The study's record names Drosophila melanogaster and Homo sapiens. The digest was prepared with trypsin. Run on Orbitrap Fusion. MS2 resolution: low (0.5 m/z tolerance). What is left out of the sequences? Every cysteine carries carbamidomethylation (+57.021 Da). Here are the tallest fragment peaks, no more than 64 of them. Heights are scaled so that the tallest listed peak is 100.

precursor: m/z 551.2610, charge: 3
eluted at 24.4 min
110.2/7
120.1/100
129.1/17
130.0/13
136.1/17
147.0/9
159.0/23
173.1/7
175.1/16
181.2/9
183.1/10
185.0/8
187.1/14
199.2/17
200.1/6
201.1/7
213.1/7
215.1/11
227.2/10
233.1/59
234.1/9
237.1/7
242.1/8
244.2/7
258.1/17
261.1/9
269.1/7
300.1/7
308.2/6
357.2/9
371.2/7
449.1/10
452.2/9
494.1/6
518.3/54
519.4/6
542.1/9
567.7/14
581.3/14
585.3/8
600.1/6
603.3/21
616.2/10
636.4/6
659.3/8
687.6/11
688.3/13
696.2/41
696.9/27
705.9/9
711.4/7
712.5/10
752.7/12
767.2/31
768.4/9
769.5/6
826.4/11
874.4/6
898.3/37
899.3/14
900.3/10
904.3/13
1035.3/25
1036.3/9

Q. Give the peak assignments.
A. 175.1 y1 +R; 452.2 y3 +NY; 581.3 y4 +E; 696.2 y5 +D; 767.2 y6 +A; 898.3 y7 +M; 1035.3 y8 +H; 518.3 y8 2+; 567.7 y9 2+ +V; 603.3 y10 2+ +A; 752.7 y12 2+ +LW; 261.1 b2 +FL; 233.1 a2; 120.1 immonium F; 136.1 immonium Y; 159.0 immonium W; 768.4 y6 isotope; 899.3 y7 isotope; 1036.3 y8 isotope

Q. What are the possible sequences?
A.
#1 FLWAVHMADENYR	0.99

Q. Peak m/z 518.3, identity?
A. You are looking at y8 2+ at m/z 518.3, which corresponds to the last 8 residues (HMADENYR), charge 2+.

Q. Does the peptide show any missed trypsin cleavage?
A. Zero missed sites.

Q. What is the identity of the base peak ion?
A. It is immonium F at m/z 120.1: the immonium ion of phenylalanine.

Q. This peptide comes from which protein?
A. DNA topoisomerase 1 (Top1, P30189, Drosophila melanogaster), residues 959 to 971 (shared; other genes: 1).